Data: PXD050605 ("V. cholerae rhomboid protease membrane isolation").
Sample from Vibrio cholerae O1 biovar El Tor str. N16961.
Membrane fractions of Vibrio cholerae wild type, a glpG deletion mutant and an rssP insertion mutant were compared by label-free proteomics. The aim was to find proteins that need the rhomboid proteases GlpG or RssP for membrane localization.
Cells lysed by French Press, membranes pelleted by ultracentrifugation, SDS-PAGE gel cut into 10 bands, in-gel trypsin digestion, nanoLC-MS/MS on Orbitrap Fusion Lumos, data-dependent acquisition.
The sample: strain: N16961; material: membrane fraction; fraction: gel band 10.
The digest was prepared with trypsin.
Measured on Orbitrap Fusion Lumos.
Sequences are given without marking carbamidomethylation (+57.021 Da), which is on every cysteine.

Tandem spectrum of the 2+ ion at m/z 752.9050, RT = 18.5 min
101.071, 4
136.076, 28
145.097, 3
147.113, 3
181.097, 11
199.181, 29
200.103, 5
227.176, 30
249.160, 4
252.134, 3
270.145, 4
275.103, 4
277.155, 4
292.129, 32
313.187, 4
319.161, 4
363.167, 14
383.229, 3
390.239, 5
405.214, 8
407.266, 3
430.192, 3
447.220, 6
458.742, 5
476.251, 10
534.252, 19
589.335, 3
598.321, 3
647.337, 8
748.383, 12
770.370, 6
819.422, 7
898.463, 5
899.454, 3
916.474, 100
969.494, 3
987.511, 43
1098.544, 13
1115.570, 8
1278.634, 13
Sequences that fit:
  ILYQAPATLSQGDK, near certain, 99%
PTMs: none
Chemical formula: C67H109N17O22
Calculated monoisotopic mass: 1503.7933 Da
Intensity explained: 93%
Bond coverage: 11 of 13
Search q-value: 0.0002
Observed mass: 1503.795 Da
Marked peaks:
101.071, 4 = immonium Q
136.076, 28 = immonium Y
145.097, 3 = ?
147.113, 3 = y1+
181.097, 11 = ?
199.181, 29 = a2+
200.103, 5 = QA internal
227.176, 30 = b2+
249.160, 4 = LY-CO internal
252.134, 3 = PAT-H2O internal
270.145, 4 = PAT internal
275.103, 4 = ?
277.155, 4 = LY internal
292.129, 32 = YQ internal
313.187, 4 = ?
319.161, 4 = y3+
363.167, 14 = YQA internal
383.229, 3 = PATL internal
390.239, 5 = b3+
405.214, 8 = LYQ internal
407.266, 3 = ?
430.192, 3 = y4-NH3+
447.220, 6 = y4+
458.742, 5 = y9++
476.251, 10 = LYQA internal
534.252, 19 = y5+
589.335, 3 = b5+
598.321, 3 = PATLSQ internal
647.337, 8 = y6+
748.383, 12 = y7+
770.370, 6 = ?
819.422, 7 = y8+
898.463, 5 = y9-H2O+
899.454, 3 = y9-NH3+
916.474, 100 = y9+
969.494, 3 = y10-H2O+
987.511, 43 = y10+
1098.544, 13 = y11-NH3+
1115.570, 8 = y11+
1278.634, 13 = y12+